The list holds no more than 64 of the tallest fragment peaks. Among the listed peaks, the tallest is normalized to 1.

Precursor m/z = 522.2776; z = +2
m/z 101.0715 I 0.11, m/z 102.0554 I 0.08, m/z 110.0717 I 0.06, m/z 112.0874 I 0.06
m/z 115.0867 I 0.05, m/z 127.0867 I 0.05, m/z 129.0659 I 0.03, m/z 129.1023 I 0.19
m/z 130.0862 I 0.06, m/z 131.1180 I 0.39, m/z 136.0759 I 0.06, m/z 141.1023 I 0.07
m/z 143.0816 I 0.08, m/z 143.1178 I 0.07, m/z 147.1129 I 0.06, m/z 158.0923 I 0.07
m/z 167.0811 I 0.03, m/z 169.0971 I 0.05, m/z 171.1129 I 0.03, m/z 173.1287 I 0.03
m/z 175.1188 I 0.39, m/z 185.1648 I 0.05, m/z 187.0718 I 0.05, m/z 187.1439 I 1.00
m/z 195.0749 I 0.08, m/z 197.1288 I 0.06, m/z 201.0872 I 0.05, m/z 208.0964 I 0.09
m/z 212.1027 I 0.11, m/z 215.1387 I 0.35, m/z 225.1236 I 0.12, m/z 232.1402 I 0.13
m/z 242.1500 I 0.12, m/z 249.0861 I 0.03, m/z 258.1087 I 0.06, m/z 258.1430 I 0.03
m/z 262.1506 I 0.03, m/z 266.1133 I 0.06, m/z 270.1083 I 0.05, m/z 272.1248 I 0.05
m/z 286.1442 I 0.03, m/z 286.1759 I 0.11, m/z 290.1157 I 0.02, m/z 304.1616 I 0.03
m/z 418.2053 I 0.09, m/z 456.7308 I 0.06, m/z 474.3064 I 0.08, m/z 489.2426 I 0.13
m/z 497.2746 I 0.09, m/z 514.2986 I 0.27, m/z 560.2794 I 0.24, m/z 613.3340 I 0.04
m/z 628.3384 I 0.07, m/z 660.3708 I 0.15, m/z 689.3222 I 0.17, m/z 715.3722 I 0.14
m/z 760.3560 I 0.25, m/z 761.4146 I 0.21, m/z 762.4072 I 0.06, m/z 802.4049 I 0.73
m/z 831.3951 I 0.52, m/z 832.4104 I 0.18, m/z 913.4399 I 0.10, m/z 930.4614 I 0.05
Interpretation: LQSSNPIER [99%]
Mods: none; Species: Phaeodactylum tricornutum; Measured neutral mass: 1042.541 Da
Interpreted peaks:
  175.1188 y1
  304.1616 y2
  514.2986 y4
  628.3384 y5
  715.3722 y6
  802.4049 y7
  930.4614 y8
  242.1500 b2
  158.0923 y1-NH3
  497.2746 y4-NH3
  913.4399 y8-NH3
  456.7308 y8-H2O^2
  225.1236 b2-NH3
  101.0715 Q immonium
  102.0554 E immonium
  112.0874 R-NH3 immonium
Likely co-fragmented peptide: TLAAEAAGEGR, charge 2, m/z 523.27; its peaks: b2 215.1387, y2 232.1402, b3 286.1759, y4 418.2053, y5 489.2426, y6 560.2794, y7 689.3222, y8 760.3560, y9 831.3951

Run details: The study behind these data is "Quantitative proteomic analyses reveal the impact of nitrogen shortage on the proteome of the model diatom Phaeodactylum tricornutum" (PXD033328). Sample: Phaeodactylum tricornutum. Sample conditions: strain: Pt1 CCMP2561; material: cells; time: 7 days. Digestion protease: trypsin. Recorded with HCD fragmentation (instrument: Q Exactive HF).